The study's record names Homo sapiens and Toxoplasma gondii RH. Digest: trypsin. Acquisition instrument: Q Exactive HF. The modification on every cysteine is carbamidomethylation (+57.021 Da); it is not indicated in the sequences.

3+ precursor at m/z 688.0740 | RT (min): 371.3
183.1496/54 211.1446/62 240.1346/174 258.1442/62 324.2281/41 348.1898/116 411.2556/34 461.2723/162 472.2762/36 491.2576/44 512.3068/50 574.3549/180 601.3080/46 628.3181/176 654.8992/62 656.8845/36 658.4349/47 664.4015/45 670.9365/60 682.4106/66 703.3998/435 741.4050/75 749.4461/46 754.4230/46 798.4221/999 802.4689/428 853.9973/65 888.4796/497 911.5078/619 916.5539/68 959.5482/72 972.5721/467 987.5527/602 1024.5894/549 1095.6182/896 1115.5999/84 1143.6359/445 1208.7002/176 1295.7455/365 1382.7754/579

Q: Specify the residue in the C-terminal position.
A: Arginine, written R.

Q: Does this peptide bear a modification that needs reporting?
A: No, none to report.

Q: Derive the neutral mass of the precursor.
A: 2061.200 Da [(m/z − 1.00728) × 3].

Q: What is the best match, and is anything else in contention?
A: ASVVPLLSSLALLGLHSATGR
Conf.: 99%

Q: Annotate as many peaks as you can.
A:
  798.4221 y8
  1095.6182 y11
  911.5078 y9
  1382.7754 y14
  1024.5894 y10
  1295.7455 y13
  628.3181 y6
  1208.7002 y12
  240.1346 b3-H2O
  741.4050 y7
  258.1442 b3
  211.1446 internal PL
  183.1496 internal PL-CO
  491.2576 y5
  324.2281 internal PLL

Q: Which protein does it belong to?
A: RNA methyltransferase, TrmH family domain-containing protein (BN1205_071160, B9QLY4, Toxoplasma gondii), residues 2026 to 2046.

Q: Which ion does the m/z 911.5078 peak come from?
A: The ion y9 gives the peak at m/z 911.5078; it corresponds to the last 9 residues (LGLHSATGR), charge 1+.